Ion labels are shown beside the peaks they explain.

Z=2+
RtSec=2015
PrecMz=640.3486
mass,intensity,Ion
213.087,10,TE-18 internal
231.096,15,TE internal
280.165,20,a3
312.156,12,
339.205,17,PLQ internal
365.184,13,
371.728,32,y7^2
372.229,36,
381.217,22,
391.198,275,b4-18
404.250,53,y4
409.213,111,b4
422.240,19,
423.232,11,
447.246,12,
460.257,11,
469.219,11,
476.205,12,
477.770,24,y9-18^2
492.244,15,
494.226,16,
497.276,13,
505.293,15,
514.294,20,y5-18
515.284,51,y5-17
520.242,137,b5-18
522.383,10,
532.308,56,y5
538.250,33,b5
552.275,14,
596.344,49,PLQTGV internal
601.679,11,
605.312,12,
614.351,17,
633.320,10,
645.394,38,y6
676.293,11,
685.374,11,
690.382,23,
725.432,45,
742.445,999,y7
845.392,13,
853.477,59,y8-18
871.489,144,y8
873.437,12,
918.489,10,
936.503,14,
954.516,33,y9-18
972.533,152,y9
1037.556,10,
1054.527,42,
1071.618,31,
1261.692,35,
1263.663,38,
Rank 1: (pyro)-QPVTEPLQTGVK (confidence 0.99)
Modifications: cyclisation to pyroglutamate on the N-terminus
Elemental formula: C57H94N14O19
Matched intensity: 80%
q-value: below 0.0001
Stretches of unproven order: Q1-V3, T9-K12

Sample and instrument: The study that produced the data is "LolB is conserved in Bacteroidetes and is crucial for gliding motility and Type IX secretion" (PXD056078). Organism: Flavobacterium johnsoniae. Enzyme: trypsin. The peptides were measured on timsTOF Pro.